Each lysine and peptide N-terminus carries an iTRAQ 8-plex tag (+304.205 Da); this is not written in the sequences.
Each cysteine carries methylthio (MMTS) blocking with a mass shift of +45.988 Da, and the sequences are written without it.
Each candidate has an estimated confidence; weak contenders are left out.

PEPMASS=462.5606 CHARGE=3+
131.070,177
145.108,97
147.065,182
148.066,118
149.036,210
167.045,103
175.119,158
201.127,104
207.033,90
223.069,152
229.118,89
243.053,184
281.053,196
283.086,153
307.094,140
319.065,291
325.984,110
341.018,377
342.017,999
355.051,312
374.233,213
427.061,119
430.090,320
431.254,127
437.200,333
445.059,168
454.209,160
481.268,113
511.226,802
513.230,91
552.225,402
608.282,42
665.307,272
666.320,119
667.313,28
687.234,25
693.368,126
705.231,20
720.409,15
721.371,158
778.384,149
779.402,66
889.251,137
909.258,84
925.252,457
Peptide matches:
#1 CGPLIDLCR, probability 0.99
Mods: only the fixed ones | Theoretical neutral mass: 1384.6642 Da | Error: -3.1 ppm | Share of listed intensity explained: 31% | Cleavages seen: 7 of 8 | Precursor neutral mass: 1384.660 Da | Residues the ladder does not order: L7-C8
Annotation:
y1	175.119
y2-NH3	307.094
y3	437.200
b1	454.209
b2	511.226
y4	552.225
b3	608.282
y5	665.307
a4	693.368
b4	721.371
y6	778.384

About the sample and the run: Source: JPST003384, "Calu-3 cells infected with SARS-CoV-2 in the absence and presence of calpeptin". The sample was prepared from Homo sapiens. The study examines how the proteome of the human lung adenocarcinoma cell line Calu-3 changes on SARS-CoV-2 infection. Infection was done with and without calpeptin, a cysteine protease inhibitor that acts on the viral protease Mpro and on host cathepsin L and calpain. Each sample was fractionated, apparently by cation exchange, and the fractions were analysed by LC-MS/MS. Experimental condition: strain: Calu-3; material: cells. The protein sample was treated with trypsin for digestion. Measurements were performed with TripleTOF 5600 as the instrument.